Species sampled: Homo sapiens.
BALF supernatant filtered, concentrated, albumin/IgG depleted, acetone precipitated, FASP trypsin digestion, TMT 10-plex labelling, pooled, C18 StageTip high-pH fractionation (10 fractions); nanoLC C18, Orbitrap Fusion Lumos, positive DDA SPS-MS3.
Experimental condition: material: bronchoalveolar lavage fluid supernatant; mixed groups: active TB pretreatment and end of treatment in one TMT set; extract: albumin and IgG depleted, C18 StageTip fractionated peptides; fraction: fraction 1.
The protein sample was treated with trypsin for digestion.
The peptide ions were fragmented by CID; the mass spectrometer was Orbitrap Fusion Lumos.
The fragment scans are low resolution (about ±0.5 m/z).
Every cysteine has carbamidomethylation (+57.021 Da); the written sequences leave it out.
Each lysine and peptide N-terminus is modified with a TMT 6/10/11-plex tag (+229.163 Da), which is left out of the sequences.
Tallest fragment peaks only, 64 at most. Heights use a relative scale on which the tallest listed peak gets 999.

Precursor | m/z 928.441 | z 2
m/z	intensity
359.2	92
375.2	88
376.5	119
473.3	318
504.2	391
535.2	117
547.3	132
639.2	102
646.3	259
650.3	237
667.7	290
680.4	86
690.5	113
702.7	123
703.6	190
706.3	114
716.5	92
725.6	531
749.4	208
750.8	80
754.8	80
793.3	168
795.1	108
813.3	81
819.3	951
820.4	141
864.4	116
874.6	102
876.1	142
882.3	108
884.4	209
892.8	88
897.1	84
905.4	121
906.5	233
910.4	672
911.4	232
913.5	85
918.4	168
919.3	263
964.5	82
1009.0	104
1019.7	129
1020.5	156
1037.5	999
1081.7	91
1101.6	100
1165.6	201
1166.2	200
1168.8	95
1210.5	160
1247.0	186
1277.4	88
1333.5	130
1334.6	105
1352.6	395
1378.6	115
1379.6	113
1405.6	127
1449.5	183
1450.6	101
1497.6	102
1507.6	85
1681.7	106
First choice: ESTVFEDLSDEAER, almost certain, 99%
Molecular formula: C75[13C]4H123N18[15N]O32; Calculated mass: 1854.8686 Da; Matched intensity: 38%; Cleavages seen: 9 of 13; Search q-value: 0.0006; Protein's organism: Homo sapiens; Stretches of unproven order: S2-T3, E6-D7, S9-D10, A12-E13
Peak identities:
b1: 359.2
y3: 375.2
y4: 504.2
b3: 547.3
b4: 646.3
y6: 706.3
y13^2+: 749.4
b5: 793.3
y7: 819.3
y7 M+1: 820.4
prec-H2O^2+: 919.3
b7: 1037.5
y10: 1210.5
b10: 1352.6
y13: 1497.6
b13: 1681.7